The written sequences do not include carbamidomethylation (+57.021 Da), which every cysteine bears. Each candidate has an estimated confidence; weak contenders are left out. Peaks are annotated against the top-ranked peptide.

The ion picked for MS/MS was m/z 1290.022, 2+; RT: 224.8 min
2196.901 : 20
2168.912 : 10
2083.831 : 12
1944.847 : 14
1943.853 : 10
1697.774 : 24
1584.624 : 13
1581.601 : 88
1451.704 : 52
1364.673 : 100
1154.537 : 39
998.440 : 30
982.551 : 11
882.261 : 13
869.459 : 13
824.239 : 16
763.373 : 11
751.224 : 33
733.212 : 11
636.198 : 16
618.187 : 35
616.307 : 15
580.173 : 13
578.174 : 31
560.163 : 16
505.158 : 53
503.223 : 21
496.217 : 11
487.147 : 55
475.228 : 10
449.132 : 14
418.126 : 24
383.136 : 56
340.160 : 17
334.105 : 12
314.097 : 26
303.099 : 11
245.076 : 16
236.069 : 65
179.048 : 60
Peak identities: 1364.673 (y11); 1581.601 (b13); 236.069 (y2); 179.048 (y1); 383.136 (y3); 487.147 (b4-H2O); 505.158 (b4); 1451.704 (y12); 1154.537 (y9); 618.187 (b5-H2O); 751.224 (b6); 998.440 (y8); 1697.774 (y14); 418.126 (b3); 503.223 (int. PQNY); 2196.901 (b18); 340.160 (int. PQN); 245.076 (int. ED); 636.198 (b5); 616.307 (int. PQNYL); 449.132 (int. DSMD); 1944.847 (y16 M+1); 882.261 (b7); 2083.831 (b17); 334.105 (int. DSM); 303.099 (b2); 496.217 (y4); 733.212 (b6-H2O); 763.373 (int. PQNYLF); 2168.912 (a18); 1943.853 (y16)
Proposed peptide: (+42.01)-MEDSMDMDMSPLRPQNYLFGC
Conf.: 99%
Modified residues: acetylation on the N-terminus | Calculated mass: 2578.0307 Da | Bond coverage: 14 of 20 | Protein: Nucleophosmin (NPM1, P06748) | Position in protein: 1-21 | Taxon: Homo sapiens | Measured neutral mass: 2578.029 Da

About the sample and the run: Origin (species): Homo sapiens. Method development for a DNA pull-down combined with on-bead digestion and dimethyl labeling or label-free LC-MS/MS quantification to identify transcription factors binding specific DNA motifs. Pull-down conditions (digestion, detergent, extract and DNA amounts) are optimised with an SP1 motif, then applied to GATA1, RUNX1 and SP1 motifs in K562 cells, primary foreskin fibroblasts and PBMCs, alongside deep nuclear proteomes of K562 and PBMCs. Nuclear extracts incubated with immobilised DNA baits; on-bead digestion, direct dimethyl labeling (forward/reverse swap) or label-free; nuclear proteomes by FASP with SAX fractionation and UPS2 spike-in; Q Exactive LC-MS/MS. Conditions of this sample: strain: K562; treatment: none (nuclear proteome); extract: nuclear extract, FASP digest; method: label-free, UPS2 spike-in. The spectra were recorded with HCD fragmentation.